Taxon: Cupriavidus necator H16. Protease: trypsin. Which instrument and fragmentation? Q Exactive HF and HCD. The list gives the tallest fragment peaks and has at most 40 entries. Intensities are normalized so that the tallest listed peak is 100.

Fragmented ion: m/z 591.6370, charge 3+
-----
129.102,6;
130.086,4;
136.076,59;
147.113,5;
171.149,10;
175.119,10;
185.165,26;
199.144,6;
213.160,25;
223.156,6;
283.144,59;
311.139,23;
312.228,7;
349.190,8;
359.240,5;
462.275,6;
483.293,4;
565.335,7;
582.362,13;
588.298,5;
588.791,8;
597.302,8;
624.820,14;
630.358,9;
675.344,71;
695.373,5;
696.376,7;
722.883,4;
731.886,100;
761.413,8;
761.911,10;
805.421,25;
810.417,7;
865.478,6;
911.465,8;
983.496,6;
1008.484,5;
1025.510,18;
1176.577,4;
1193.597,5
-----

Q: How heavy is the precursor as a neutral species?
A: The m/z less the proton mass (1.00728), all multiplied by 3, is 1771.889 Da.

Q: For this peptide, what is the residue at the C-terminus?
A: Arginine, symbol R.

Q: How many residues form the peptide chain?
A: Residue count: 15.

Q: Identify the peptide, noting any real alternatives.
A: YFITAERFDAAEALR (0.99)

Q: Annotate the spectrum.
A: 136.076 (imm Y), 175.119 (y1), 283.144 (a2), 311.139 (b2), 359.240 (y3), 624.820 (y11(2+)), 630.358 (y6), 675.344 (y12(2+)), 722.883 (y13-H2O(2+)), 731.886 (y13(2+)), 805.421 (y14(2+))
Probable co-eluting peptide: VLVVGNPANTNAYIAMK/3 at m/z 592.32, with 147.113 (y1), 213.160 (b2), 312.228 (b3), 349.190 (y3), 462.275 (y4), 582.362 (b6), 696.376 (y6), 810.417 (y7), 911.465 (y8), 1025.510 (y9), 1193.597 (y11)